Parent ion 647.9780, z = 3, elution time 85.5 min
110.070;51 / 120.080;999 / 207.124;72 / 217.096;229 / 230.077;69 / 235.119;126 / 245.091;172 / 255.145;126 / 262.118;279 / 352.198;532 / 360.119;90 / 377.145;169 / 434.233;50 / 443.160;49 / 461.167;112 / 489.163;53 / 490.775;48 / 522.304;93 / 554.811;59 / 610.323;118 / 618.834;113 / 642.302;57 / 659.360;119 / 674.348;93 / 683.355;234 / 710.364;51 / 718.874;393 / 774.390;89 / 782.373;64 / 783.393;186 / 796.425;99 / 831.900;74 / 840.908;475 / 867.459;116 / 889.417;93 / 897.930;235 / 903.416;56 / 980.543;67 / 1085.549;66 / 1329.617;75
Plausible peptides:
* FNDEAQ(deam)QQLAHHGLPHV (confidence 80%)
* FNDEAQQ(deam)QLAHHGLPHV (confidence 10%)
* FNDEAQQQ(deam)LAHHGLPHV (confidence 5%)
Protein match: Myoglobin-1 (myb-1, G3C8V8)
Fragment matches (best match):
110.070 H immonium
120.080 F immonium
207.124 PH-28 internal
230.077 ND internal
235.119 PH internal
245.091 b2-17
255.145 y2
262.118 b2
352.198 y3
360.119 b3-17
377.145 b3
434.233 y8^2+
489.163 b4-17
490.775 y9^2+
522.304 y5
610.323 y11-17^2+
618.834 y11^2+
642.302 p-17^3+
659.360 y6
683.355 y12^2+
710.364 y13-17^2+
718.874 y13^2+
774.390 y14-18^2+
783.393 y14^2+
796.425 y7
831.900 y15-18^2+
840.908 y15^2+
867.459 y8
889.417 y16-17^2+
897.930 y16^2+
980.543 y9

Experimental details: Source organism: Heligmosomoides polygyrus bakeri. The sample: material: excretory-secretory products; time: L4 stage (6 days post infection). The proteins had been digested by trypsin. The instrument in this experiment was LTQ Orbitrap Elite.